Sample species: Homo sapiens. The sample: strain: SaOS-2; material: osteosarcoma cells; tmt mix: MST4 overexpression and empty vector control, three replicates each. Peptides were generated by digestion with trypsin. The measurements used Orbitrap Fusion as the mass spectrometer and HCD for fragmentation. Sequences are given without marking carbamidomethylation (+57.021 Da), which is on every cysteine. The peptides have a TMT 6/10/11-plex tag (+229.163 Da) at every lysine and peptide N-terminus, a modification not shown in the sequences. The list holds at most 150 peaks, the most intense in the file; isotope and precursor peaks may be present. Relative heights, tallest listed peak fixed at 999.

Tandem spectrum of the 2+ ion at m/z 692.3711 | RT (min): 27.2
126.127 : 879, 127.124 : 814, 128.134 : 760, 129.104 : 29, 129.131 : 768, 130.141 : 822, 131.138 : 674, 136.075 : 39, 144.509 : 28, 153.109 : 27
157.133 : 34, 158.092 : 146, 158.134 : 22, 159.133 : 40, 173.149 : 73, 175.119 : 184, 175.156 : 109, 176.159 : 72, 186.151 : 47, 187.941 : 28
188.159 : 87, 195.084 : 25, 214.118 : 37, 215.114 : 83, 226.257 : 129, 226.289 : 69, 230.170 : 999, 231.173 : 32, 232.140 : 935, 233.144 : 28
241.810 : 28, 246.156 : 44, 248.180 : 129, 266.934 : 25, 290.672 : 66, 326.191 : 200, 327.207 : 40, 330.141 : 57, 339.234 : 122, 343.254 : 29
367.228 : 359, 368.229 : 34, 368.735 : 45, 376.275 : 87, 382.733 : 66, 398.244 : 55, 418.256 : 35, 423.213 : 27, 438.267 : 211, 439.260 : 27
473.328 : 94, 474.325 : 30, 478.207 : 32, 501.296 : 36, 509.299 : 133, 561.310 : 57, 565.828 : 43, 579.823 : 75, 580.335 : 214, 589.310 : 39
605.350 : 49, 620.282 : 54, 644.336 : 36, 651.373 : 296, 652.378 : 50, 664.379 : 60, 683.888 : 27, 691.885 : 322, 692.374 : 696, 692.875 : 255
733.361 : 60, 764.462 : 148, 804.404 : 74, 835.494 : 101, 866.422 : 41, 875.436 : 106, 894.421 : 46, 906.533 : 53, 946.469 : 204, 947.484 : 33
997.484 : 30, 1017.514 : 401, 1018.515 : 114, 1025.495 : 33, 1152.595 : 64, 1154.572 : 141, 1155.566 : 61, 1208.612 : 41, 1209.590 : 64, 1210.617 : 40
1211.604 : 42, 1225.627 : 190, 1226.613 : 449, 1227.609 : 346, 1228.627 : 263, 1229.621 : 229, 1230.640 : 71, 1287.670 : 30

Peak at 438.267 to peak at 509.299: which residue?
They sit 71.032 apart, and that matches alanine (A) (residue mass 71.037).

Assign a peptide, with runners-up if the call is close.
1. HAAAALAAMN[Deamidated]GR [high, 99%]

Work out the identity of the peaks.
126.127 [reporter] | 127.124 [reporter] | 128.134 [reporter] | 129.131 [reporter] | 130.141 [reporter] | 131.138 [reporter] | 158.092 [y1-NH3] | 175.119 [y1] | 214.118 [int(AAA)] | 215.114 [y2-NH3] | 230.170 [whole tag] | 231.173 [whole tag 13C] | 232.140 [y2] | 233.144 [y2 13C] | 330.141 [y3-NH3] | 339.234 [a1] | 367.228 [b1] | 368.229 [b1 13C] | 382.733 [b6²⁺] | 418.256 [b7²⁺] | 438.267 [b2] | 478.207 [y4] | 509.299 [b3] | 580.335 [b4] | 620.282 [y6] | 651.373 [b5] | 652.378 [b5 13C] | 692.374 [precursor²⁺] | 692.875 [precursor²⁺ 13C] | 733.361 [y7] | 764.462 [b6] | 804.404 [y8] | 835.494 [b7] | 875.436 [y9] | 906.533 [b8] | 946.469 [y10] | 1017.514 [y11] | 1018.515 [y11 13C] | 1152.595 [b10]

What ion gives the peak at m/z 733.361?
The ion at m/z 733.361 is y7, corresponding to the last 7 residues (LAAMNGR), charge 1+.